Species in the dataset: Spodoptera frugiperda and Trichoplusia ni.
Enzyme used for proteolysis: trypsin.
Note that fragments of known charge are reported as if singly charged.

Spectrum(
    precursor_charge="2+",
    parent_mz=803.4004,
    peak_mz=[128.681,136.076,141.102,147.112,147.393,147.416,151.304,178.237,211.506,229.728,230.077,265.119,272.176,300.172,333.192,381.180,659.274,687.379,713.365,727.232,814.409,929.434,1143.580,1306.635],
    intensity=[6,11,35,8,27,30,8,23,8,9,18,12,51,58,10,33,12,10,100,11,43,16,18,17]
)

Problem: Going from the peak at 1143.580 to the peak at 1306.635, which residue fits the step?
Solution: Gap 163.055: tyrosine (Y), residue mass 163.063.

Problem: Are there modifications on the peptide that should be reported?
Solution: No, none to report.

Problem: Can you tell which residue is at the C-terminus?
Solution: K (lysine).

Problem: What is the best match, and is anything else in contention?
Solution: LWYTLDTPPADWK (prob. 0.99)

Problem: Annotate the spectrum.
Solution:
mz,ion
136.076,imm Y
147.112,y1
265.119,internal YT
272.176,a2
300.172,b2
333.192,y2
381.180,internal PPAD
713.365,y6
814.409,y7
929.434,y8
1143.580,y10
1306.635,y11

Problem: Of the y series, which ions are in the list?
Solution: y1, y2, y6, y7, y8, y10 and y11.